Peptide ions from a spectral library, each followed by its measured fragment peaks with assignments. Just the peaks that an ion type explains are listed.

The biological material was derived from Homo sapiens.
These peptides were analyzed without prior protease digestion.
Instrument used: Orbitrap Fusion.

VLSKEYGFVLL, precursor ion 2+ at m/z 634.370
- 120.081, 5 (imm. F)
- 132.102, 2 (y1)
- 185.165, 5 (a2)
- 213.160, 5 (b2)
- 216.134, 2 (SK internal)
- 245.186, 11 (y2)
- 304.165, 2 (GFV internal)
- 344.254, 2 (y3)
- 557.330, 3 (b5)
- 720.393, 4 (b6)
- 777.413, 3 (b7)
- 924.484, 26 (b8)
- 995.560, 2 (a9)
- 1005.536, 2 (b9-H2O)
- 1023.551, 64 (b9)
- 1037.567, 3 (y9-H2O)
- 1055.576, 12 (y9)
- 1136.634, 38 (b10)
- 1267.732, 100 (parent)
Probability: 0.99

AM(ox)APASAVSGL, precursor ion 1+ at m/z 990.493
- 219.080, 49 (b2)
- 238.119, 49 (PAS-H2O internal)
- 240.135, 18 (APA internal)
- 256.129, 62 (PAS internal)
- 290.117, 30 (b3)
- 327.167, 85 (APAS internal)
- 426.236, 45 (PASAV internal)
- 458.207, 25 (b5)
- 481.241, 16 (b6-CH4SO)
- 513.268, 20 (PASAVS internal)
- 527.229, 18 (b6-H2O)
- 545.240, 31 (b6)
- 552.279, 21 (b7-CH4SO)
- 616.277, 62 (b7)
- 651.347, 25 (b8-CH4SO)
- 687.349, 16 (a8)
- 697.333, 15 (b8-H2O)
- 701.384, 87 (y8)
- 715.344, 100 (b8)
- 772.420, 37 (y9)
- 802.377, 33 (b9)
- 859.396, 25 (b10)
- 926.495, 23 (parent-CH4SO)
Probability: 0.99

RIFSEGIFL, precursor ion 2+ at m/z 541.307
- 86.097, 19 (imm. L/I)
- 120.081, 46 (imm. F)
- 132.103, 10 (y1)
- 279.173, 29 (y2)
- 417.265, 1 (b3)
- 504.298, 1 (b4)
- 605.346, 2 (a5)
- 616.314, 1 (b5-NH3)
- 633.341, 7 (b5)
- 662.368, 5 (a6)
- 672.350, 1 (b6-H2O)
- 673.338, 2 (b6-NH3)
- 690.363, 32 (b6)
- 775.453, 41 (a7)
- 785.438, 2 (b7-H2O)
- 803.448, 100 (b7)
- 922.521, 8 (a8)
- 950.517, 44 (b8)
- 1081.615, 10 (parent)
Probability: 0.99